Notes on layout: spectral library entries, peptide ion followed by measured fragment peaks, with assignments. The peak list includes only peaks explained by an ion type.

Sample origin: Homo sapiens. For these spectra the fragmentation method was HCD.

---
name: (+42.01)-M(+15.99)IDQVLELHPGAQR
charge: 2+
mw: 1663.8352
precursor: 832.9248
mz: [175.119, 190.054, 216.098, 226.119, 228.135, 229.119, 239.139, 243.133, 244.093, 341.219, 343.162, 357.178, 418.162, 431.235, 470.262, 482.226, 511.265, 528.289, 546.224, 581.297, 645.293, 665.349, 694.379, 738.407, 758.379, 778.436, 800.926, 823.419, 889.457, 907.475, 1020.558, 1073.566, 1119.623]
abundance: [34, 352, 78, 27, 80, 60, 31, 30, 243, 104, 26, 313, 33, 71, 30, 97, 84, 1000, 127, 139, 359, 459, 24, 28, 94, 331, 95, 25, 27, 253, 409, 24, 139]
ann: ["y1", "b1", "int DQ-CO", "int PGA", "int QV", "int ID", "b2-CH4SO", "int LE", "int DQ", "int QVL", "int DQV", "int IDQ", "b3", "y4", "int QVLE", "b4-CH4SO", "y5-NH3", "y5", "b4", "b5-CH4SO", "b5", "y6", "b6-CH4SO", "y13++", "b6", "y7", "p-CH4SO++", "b7-CH4SO", "y8-H2O", "y8", "y9", "b9-CH4SO", "y10"]
Confidence: firm